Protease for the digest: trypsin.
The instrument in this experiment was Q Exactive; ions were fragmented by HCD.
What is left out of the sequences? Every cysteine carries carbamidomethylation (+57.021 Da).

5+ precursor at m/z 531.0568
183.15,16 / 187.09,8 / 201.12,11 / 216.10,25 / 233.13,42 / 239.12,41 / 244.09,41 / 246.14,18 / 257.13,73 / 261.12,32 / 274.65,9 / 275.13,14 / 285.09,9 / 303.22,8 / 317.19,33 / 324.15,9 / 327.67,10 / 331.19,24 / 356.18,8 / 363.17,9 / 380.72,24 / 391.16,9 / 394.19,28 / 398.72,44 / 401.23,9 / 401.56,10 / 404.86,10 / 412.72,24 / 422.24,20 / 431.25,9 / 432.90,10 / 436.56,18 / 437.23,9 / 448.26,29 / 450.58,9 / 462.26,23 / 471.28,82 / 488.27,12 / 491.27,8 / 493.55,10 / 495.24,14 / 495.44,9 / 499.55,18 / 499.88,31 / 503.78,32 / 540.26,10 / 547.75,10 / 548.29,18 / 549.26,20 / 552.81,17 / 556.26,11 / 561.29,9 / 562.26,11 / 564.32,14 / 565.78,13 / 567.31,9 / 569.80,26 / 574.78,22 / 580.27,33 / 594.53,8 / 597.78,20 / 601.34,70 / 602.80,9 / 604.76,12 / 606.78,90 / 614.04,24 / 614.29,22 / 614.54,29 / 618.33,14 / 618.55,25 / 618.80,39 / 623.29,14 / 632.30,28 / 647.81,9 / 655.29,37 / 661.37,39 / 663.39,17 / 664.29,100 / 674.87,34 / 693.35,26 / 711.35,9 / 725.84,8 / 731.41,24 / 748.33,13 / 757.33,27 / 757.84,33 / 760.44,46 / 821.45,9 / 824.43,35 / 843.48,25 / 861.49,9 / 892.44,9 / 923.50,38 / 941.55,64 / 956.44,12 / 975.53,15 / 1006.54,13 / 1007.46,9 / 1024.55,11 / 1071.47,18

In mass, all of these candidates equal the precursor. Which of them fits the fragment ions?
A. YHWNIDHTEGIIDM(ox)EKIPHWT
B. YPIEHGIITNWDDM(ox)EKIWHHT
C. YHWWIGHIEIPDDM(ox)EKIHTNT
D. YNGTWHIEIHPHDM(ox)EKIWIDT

Answer: B (YPIEHGIITNWDDM(ox)EKIWHHT).

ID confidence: high
Identified fragments: 257.13 y2, 394.19 y3, 580.27 y4, 693.35 y5, 821.45 y6, 549.26 y8(2+), 606.78 y9(2+), 404.86 y9(3+), 664.29 y10(2+), 757.33 y11(2+), 261.12 b2, 923.50 b8, 462.26 b8(2+), 1024.55 b9, 569.80 b10(2+), 239.12 y2-H2O, 562.26 y4-H2O, 540.26 y8-H2O(2+), 574.78 y9-CH4SO(2+), 597.78 y9-H2O(2+), 632.30 y10-CH4SO(2+), 655.29 y10-H2O(2+), 748.33 y11-H2O(2+), 1006.54 b9-H2O, 503.78 b9-H2O(2+), 711.35 b12-H2O(2+), 233.13 a2, 437.23 internal-IWH, 757.84 y11(2+) isotope